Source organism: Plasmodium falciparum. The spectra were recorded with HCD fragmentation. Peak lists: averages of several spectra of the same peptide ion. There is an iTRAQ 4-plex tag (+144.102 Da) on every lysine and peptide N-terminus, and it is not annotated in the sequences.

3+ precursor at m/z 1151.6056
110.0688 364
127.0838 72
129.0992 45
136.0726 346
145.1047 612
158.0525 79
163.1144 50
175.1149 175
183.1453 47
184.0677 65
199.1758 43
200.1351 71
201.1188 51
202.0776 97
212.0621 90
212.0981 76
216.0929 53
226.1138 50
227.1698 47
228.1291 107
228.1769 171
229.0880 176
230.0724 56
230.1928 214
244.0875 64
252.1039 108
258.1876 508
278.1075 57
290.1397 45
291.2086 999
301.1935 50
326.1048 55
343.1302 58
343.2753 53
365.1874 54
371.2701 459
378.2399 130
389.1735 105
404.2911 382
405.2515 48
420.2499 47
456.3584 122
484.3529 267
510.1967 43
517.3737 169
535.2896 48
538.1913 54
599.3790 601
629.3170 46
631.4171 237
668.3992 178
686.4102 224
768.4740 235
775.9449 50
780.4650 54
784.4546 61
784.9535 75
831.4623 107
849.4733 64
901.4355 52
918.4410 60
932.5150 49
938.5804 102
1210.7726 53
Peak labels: y1 +K (291.2086), y2 +L (404.2911), y3 +L (517.3737), y4 +N (631.4171), y5 +H (768.4740), y7 +GI (938.5804), y8 +K (1210.7726), y11(2+) +ENN (784.4546), b1 +L (258.1876), b2 +L (371.2701), b3 +L (484.3529), b4 +D (599.3790), b5 +S (686.4102), b6 +Y (849.4733), y11-NH3(2+) (775.9449), b5-H2O (668.3992), b6-H2O (831.4623), b7-H2O (932.5150), a1 (230.1928), a2 (343.2753), a3 (456.3584), internal SN-H2O (184.0677), internal LL-CO (199.1758), internal NL-CO (200.1351), internal SN (202.0776), internal EN-CO (216.0929), internal LL (227.1698), internal NL (228.1291), internal NN (229.0880), internal EN (244.0875), internal HN (252.1039), internal NY (278.1075), internal NNN (343.1302), internal IHN (365.1874), Imm-H (110.0688), Imm-Y (136.0726), intact tag (145.1047), y11(2+) 13C (784.9535)
Ranking:
#1 LLLDSYTSNNNYEVDENNKGIHNLLK, 99%
Mods: only the fixed ones | Elemental formula: C143[13C]9H242N39[15N]3O49 | Theoretical neutral mass: 3451.7949 Da | Cleavages seen: 14 of 25 | Order not fixed by the main ion series: T7-D15, E16-N18, G20-I21